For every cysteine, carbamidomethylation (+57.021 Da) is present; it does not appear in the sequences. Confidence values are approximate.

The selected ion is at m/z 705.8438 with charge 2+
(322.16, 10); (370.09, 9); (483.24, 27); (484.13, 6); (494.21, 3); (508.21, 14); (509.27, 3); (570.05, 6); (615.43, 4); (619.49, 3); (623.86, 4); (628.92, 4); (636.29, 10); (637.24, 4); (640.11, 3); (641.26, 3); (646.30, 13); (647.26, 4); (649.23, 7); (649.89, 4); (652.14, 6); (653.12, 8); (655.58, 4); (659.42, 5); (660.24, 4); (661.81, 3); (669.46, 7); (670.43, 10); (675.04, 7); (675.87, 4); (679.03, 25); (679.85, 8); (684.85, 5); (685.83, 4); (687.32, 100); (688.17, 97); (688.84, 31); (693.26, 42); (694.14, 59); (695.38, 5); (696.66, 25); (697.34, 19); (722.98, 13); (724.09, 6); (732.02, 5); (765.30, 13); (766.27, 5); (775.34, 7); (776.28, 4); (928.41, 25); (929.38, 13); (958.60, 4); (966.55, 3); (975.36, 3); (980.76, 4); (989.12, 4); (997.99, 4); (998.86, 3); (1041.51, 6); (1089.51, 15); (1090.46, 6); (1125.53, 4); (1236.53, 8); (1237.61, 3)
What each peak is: y2 +FR = 322.16, y3 +W = 508.21, y4 +Q = 636.29, y5 +E = 765.30, y6 +Y = 928.41, y7 +L = 1041.51, b3 +[Acetyl]-AQQ = 370.09, b4 +L = 483.24, b5 +Y = 646.30, b6 +E = 775.34, b8 +QW = 1089.51, b9 +F = 1236.53, precursor-H2O++ = 696.66, b4 isotope = 484.13, y3 isotope = 509.27, y4 isotope = 637.24, b5 isotope = 647.26, y5 isotope = 766.27, b6 isotope = 776.28, y6 isotope = 929.38, b8 isotope = 1090.46, b9 isotope = 1237.61
ID: [Acetyl]-AQQLYEQWFR, secure
Modified residues: acetylation on the N-terminus | Theoretical neutral mass: 1409.6728 Da | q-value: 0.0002 | Residues the ladder does not order: A1-Q3

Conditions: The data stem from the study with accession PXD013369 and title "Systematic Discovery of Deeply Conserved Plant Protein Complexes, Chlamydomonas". Sample origin: Chlamydomonas reinhardtii. Recorded for this sample: run type: fraction series; strain: UTEX 2337 (cell wall-less); material: whole cells; extract: nuclear extract (CelLytic PN kit); method: size exclusion fractionation (BioSep-SEC-s4000), Orbitrap Fusion; fraction: 14. The digestion used trypsin. Fragment masses are of low resolution, good to about 0.5 m/z.